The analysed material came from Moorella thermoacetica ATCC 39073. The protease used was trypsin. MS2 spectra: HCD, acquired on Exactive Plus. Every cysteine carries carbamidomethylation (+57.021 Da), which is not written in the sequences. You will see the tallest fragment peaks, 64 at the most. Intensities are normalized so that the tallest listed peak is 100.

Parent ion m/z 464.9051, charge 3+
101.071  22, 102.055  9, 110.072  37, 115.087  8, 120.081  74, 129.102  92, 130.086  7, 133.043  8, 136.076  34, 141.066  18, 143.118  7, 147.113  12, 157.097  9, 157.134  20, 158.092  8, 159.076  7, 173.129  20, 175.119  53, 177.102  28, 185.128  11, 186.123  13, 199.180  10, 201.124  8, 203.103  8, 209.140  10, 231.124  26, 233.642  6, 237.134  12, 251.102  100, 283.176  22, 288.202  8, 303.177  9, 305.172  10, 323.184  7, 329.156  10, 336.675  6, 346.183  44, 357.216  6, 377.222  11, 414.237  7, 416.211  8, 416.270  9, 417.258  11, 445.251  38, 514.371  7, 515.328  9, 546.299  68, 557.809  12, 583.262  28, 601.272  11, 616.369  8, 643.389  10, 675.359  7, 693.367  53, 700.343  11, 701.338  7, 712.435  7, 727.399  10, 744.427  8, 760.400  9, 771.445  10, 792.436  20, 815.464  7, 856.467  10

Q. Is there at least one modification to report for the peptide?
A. Negative.

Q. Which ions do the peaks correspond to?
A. y1 +R (175.12) | y3 +GN (346.18) | y4 +V (445.25) | y5 +T (546.30) | y6 +F (693.37) | y7 +V (792.44) | y10++ +GKH (557.81) | b5 (601.27) | b6 +V (700.34) | y1-NH3 (158.09) | y3-NH3 (329.16) | y6-H2O (675.36) | b5-H2O (583.26) | a2 (251.10) | int VG-CO (129.10) | int VG (157.10) | int TV-CO (173.13) | int GK (186.12) | int TV (201.12) | int HV-CO (209.14) | int HV (237.13) | int GKH (323.18) | immonium H (110.07) | immonium F (120.08) | immonium Y (136.08)

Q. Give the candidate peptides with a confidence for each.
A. DYGKHVFTVGNR
How sure: very high, 99%

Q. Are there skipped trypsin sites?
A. Yes; the enzyme missed 1, after K4.

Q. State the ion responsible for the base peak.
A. It is a2 at m/z 251.102: the first 2 residues (DY), charge 1+, minus CO.

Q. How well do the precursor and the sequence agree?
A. The deviation from the calculated m/z of 464.9055 is -0.8 ppm.